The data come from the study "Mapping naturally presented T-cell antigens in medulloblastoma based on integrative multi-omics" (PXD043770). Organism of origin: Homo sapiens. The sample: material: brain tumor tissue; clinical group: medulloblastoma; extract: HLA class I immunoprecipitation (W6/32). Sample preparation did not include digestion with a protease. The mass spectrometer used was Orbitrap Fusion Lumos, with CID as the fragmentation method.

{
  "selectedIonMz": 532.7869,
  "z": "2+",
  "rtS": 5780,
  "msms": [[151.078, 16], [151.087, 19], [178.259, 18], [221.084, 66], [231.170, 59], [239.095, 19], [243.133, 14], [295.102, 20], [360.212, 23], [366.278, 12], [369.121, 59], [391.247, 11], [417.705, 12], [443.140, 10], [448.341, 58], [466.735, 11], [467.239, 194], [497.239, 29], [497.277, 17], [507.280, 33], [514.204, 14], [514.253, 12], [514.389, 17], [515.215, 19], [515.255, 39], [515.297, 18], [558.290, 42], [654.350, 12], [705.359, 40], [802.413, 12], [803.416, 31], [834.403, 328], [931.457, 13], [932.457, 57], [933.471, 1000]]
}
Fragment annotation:
231.170 y2
360.212 y3
507.280 y4
558.290 b5
654.350 y5
705.359 b6
834.403 b7
933.471 b8
First choice: LPAEFFEVL
Posterior probability: 0.99
Chemical formula: C53H77N9O14 | Theoretical neutral mass: 1063.5590 Da | Explained intensity: 65% | Cleavages seen: 5 of 8 | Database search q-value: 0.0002 | From protein: Nuclear pore membrane glycoprotein 210 (NUP210, Q8TEM1) | Observed mass: 1063.559 Da